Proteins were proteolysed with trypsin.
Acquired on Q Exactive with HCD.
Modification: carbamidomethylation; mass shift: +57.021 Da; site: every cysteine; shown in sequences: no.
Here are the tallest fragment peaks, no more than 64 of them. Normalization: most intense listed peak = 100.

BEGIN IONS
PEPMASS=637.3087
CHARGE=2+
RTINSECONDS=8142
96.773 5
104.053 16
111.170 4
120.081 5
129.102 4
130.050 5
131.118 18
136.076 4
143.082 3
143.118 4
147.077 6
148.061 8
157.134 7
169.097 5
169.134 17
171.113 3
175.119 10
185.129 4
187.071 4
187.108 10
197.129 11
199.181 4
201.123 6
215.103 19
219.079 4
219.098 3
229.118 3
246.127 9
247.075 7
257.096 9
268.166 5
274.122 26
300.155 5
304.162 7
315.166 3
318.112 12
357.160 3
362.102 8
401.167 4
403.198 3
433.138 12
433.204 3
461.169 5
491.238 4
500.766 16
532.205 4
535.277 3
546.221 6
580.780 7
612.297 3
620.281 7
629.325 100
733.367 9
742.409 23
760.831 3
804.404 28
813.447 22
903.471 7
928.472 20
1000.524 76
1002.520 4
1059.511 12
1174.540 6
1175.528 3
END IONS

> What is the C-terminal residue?
Arginine, written R.

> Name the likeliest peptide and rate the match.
{"VDMDALPVEER": "confident"}

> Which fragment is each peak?
y5 (629.325); y6 (742.409); y7 (813.447); y8 (928.472); b2 (215.103); imm(M) (104.053); internal MDA (318.112); internal DMDA (433.138); y9 (1059.511); y1 (175.119); a2 (187.108); internal DMD (362.102); y2 (304.162); y10 (1174.540); b4 (461.169); internal DAL (300.155); b5 (532.205); y5-NH3 (612.297); y3 (433.204); y5^2 (315.166)